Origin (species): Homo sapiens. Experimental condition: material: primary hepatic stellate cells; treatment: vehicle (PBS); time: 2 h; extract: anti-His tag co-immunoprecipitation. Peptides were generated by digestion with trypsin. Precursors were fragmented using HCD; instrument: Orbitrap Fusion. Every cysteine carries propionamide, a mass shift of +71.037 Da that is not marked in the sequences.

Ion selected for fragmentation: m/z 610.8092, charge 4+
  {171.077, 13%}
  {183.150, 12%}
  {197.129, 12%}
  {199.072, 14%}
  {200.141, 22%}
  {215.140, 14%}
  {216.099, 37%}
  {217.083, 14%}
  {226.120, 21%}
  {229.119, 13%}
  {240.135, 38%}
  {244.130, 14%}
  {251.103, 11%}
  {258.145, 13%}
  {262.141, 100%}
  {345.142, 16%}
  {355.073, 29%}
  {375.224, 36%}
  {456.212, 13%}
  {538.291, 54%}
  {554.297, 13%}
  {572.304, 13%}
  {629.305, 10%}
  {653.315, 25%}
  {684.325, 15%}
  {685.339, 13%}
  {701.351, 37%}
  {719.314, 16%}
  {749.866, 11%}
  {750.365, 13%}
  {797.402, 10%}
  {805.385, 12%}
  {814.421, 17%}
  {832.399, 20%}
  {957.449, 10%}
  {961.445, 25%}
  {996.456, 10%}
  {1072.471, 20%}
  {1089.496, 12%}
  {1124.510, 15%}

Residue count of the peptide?
It contains 20 residues.

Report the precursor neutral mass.
The m/z less the proton mass (1.00728), all multiplied by 4, is 2439.208 Da.

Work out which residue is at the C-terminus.
K (lysine).

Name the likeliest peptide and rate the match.
TNEKVELQELNDRFAN[+0.9840]YIDK
Estimated confidence: 0.95
Next best: -

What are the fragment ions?
y2 262.141, y4 538.291, int EK-H2O 240.135, b2 216.099, b6 701.351, y3 375.224, y5 653.315, b3 345.142, b6-NH3 684.325, b2-NH3 199.072, y2-H2O 244.130, int VE 229.119, int EK 258.145, y12^2 13C 750.365, y11^2 685.339, b4-NH3 456.212, b5-H2O 554.297, b5 572.304, y13-NH3^2 805.385, y12^2 749.866, b7-NH3 797.402

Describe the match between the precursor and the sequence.
Since the calculated m/z is 610.8052, the error works out to +6.5 ppm.

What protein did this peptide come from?
Vimentin (VIM, P08670), residues 101 to 120.